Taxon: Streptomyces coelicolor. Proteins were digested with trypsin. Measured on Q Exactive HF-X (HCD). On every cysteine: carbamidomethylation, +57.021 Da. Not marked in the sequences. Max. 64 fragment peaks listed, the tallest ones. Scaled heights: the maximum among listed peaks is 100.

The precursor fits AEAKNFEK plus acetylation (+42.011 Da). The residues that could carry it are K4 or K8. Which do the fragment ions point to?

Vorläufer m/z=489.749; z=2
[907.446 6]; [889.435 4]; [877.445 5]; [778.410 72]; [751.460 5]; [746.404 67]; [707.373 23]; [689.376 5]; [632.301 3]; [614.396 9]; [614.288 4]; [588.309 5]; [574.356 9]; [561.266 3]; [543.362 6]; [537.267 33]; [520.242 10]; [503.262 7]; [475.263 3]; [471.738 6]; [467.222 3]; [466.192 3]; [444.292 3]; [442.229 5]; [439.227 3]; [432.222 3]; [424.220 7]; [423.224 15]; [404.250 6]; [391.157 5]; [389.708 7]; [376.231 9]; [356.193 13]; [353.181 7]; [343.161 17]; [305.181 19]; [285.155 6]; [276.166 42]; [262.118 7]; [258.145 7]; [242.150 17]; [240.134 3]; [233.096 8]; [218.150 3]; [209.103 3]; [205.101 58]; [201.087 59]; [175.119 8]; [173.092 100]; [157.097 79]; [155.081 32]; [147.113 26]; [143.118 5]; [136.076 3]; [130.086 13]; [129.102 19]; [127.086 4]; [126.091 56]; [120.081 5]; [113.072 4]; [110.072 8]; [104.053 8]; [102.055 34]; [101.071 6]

The modification resides on K4; written in full, AEAK(+42.01)NFEK. On the basis of y1 at 147.113, y3 at 423.224 and y4 at 537.267, the site that fits is K4, not K8.

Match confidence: 0.99
Annotated peaks:
- imm. E, 102.055
- imm. F, 120.081
- imm. K(ac)-NH3, 126.091
- y1-H2O, 129.102
- y1-NH3, 130.086
- imm. K(ac), 143.118
- y1, 147.113
- a2, 173.092
- b2, 201.087
- y2-H2O, 258.145
- int. AK(+42.01)N, 356.193
- y6²⁺, 389.708
- y3, 423.224
- b4-H2O, 424.220
- int. K(+42.01)NF, 432.222
- b4, 442.229
- int. AK(+42.01)NF, 503.262
- y4-NH3, 520.242
- y4, 537.267
- int. K(+42.01)NFE, 561.266
- y5, 707.373
- y6, 778.410
- y7-H2O, 889.435
- y7, 907.446